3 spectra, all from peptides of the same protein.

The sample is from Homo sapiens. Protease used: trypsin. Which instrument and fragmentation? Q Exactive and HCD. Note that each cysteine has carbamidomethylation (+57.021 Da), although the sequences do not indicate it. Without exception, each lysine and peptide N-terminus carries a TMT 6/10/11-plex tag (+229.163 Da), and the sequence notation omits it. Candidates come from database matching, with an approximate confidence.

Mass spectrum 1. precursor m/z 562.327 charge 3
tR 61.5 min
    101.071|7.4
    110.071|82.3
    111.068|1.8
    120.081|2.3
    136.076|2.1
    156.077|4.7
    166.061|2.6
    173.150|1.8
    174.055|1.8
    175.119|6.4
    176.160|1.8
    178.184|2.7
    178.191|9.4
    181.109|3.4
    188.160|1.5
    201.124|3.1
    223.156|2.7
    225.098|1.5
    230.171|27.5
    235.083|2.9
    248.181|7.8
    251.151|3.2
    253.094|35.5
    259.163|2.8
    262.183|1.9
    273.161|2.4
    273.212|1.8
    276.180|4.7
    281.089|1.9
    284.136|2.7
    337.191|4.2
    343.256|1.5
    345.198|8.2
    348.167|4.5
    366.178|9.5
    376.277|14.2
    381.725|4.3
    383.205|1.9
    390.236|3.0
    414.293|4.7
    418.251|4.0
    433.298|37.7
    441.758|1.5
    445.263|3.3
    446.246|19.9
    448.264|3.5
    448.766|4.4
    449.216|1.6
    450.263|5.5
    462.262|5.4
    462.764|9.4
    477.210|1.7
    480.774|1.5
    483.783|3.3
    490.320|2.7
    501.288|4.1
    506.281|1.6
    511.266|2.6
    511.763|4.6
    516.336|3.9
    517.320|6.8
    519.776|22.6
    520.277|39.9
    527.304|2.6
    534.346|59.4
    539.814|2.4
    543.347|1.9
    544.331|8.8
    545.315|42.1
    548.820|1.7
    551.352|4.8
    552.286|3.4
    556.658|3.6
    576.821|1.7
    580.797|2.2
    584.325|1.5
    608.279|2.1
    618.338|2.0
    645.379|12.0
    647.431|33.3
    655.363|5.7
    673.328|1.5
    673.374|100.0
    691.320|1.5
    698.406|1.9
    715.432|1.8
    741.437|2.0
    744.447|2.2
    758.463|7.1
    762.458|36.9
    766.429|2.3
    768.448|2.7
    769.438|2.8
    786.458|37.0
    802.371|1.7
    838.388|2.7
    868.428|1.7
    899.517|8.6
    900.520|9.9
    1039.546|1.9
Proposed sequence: DTVQIHDITGK
Estimated probability: 0.99
Fragment assignments: 673.374 -> b4; 110.071 -> immonium H; 534.346 -> y3; 545.315 -> b3; 433.298 -> y2; 786.458 -> b5; 762.458 -> y5; 253.094 -> internal HD; 647.431 -> y4; 230.171 -> intact tag; 519.776 -> b7^2; 446.246 -> b2; 376.277 -> y1; 645.379 -> a4; 900.520 -> y6 M+1; 366.178 -> internal IHD; 899.517 -> y6; 345.198 -> b1; 101.071 -> immonium Q; 758.463 -> a5; 517.320 -> a3; 450.263 -> y6^2; 462.262 -> b6^2; 418.251 -> a2; 516.336 -> y3-H2O; 251.151 -> internal IH; 201.124 -> internal TV; 769.438 -> b5-NH3; 259.163 -> y3-NH3^2; 223.156 -> internal IH-CO; 768.448 -> b5-H2O; 527.304 -> b3-H2O; 511.266 -> b7-NH3^2; 744.447 -> y5-H2O; 225.098 -> internal HD-CO

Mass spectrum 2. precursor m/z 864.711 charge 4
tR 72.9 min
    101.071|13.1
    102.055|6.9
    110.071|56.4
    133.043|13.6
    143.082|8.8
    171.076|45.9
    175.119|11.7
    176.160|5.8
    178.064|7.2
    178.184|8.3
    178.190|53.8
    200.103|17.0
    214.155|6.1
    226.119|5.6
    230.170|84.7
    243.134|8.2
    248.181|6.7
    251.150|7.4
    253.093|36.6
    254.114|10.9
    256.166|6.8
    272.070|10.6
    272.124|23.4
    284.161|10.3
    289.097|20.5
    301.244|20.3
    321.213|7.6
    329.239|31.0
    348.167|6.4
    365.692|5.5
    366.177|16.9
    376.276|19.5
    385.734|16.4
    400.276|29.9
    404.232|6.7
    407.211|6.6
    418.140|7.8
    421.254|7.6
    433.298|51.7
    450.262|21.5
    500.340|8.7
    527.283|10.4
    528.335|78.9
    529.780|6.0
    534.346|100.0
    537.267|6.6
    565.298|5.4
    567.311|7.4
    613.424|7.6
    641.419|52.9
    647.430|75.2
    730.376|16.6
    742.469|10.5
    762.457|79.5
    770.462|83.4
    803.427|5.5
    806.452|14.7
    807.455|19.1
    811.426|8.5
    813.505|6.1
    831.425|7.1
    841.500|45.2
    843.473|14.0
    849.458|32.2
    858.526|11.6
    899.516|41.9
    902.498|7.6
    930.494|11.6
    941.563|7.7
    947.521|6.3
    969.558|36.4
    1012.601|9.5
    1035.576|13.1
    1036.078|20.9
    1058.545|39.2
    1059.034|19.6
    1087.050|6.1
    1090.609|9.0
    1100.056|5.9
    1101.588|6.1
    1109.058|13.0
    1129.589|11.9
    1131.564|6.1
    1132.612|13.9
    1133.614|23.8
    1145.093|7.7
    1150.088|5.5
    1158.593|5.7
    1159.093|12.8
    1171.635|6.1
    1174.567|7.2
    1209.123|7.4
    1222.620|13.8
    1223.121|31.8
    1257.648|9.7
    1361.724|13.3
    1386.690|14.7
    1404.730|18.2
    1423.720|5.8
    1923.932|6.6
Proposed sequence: VAQLEAQCQEPCKDTVQIHDITGK
Estimated probability: 0.99
Fragment assignments: 534.346 -> y3; 230.170 -> intact tag; 770.462 -> b5; 762.457 -> y5; 528.335 -> b3; 647.430 -> y4; 110.071 -> immonium H; 641.419 -> b4; 433.298 -> y2; 841.500 -> b6; 899.516 -> y6; 253.093 -> internal HD; 969.558 -> b7; 1223.121 -> b17^2 M+1; 329.239 -> b1; 400.276 -> b2; 450.262 -> y6^2; 1036.078 -> y14^2 M+1; 289.097 -> internal QC; 301.244 -> a1; 376.276 -> y1; 200.103 -> internal AQ; 366.177 -> internal IHD; 730.376 -> internal PCKD; 1386.690 -> b10; 1222.620 -> b17^2; 133.043 -> immonium C(cam); 1035.576 -> y14^2; 101.071 -> immonium Q; 1109.058 -> b15^2; 1159.093 -> b16^2 M+1; 1129.589 -> b8; 930.494 -> internal PCKDTV; 742.469 -> a5; 1257.648 -> b9; 1012.601 -> y7; 500.340 -> a3; 243.134 -> internal LE; 418.140 -> internal CQE; 941.563 -> a7; 613.424 -> a4; 251.150 -> internal IH; 831.425 -> internal PCKDT; 102.055 -> immonium E; 1101.588 -> a8; 813.505 -> a6; 1100.056 -> b15-H2O^2; 1158.593 -> b16^2; 1150.088 -> b16-NH3^2

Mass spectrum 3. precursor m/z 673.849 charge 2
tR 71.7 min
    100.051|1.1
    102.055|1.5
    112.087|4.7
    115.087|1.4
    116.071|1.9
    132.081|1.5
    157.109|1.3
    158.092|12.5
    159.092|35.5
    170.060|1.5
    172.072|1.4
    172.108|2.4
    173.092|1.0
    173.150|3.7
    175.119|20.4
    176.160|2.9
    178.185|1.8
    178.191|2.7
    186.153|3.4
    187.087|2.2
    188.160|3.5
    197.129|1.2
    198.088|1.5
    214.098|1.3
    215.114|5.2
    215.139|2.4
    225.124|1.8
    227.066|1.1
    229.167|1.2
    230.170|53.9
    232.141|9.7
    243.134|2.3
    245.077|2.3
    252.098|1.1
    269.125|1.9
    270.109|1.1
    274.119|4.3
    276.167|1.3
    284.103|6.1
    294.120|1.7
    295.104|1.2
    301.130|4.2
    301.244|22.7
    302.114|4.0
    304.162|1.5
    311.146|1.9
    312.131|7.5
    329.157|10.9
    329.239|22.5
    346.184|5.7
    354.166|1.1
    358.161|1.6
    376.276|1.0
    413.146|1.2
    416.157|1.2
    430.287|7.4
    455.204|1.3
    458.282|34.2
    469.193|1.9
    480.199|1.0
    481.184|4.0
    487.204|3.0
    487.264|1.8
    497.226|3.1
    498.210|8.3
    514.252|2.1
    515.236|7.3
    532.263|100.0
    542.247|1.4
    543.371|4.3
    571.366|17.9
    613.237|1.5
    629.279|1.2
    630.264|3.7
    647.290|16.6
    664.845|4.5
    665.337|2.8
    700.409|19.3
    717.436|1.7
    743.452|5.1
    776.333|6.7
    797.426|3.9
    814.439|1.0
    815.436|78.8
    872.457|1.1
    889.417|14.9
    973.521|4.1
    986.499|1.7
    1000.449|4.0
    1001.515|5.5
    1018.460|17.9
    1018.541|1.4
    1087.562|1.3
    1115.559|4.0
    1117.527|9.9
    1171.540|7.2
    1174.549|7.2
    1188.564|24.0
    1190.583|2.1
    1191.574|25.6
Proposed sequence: VELEDWNGR
Estimated probability: 0.99
Fragment assignments: 532.263 -> y4; 815.436 -> b5; 230.170 -> intact tag; 159.092 -> immonium W; 458.282 -> b2; 301.244 -> a1; 329.239 -> b1; 175.119 -> y1; 700.409 -> b4; 571.366 -> b3; 1018.460 -> y8; 647.290 -> y5; 889.417 -> y7; 158.092 -> y1-NH3; 329.157 -> y3-NH3; 232.141 -> y2; 430.287 -> a2; 515.236 -> y4-NH3; 776.333 -> y6; 346.184 -> y3; 1001.515 -> b6; 215.114 -> y2-NH3; 112.087 -> immonium R-NH3; 664.845 -> precursor-H2O^2; 543.371 -> a3; 274.119 -> internal DW-CO; 301.130 -> internal WN; 973.521 -> a6; 1115.559 -> b7; 302.114 -> internal DW; 1000.449 -> y8-H2O; 797.426 -> b5-H2O; 630.264 -> y5-NH3; 487.204 -> internal ELED; 665.337 -> precursor-NH3^2; 215.139 -> internal EL-CO; 243.134 -> internal EL; 245.077 -> internal ED; 514.252 -> y4-H2O; 225.124 -> internal EL-H2O; 358.161 -> internal LED; 102.055 -> immonium E; 172.072 -> internal NG; 1087.562 -> a7; 157.109 -> y1-H2O; 416.157 -> internal DWN; 629.279 -> y5-H2O; 227.066 -> internal ED-H2O

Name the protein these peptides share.
Fibrinogen gamma chain (FGG, P02679).

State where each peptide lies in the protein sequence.
VAQLEAQCQEPCKDTVQIHDITGK (154-177), DTVQIHDITGK (167-177), VELEDWNGR (274-282).

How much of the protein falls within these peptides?
covered=33; length=453 residues; coverage=7%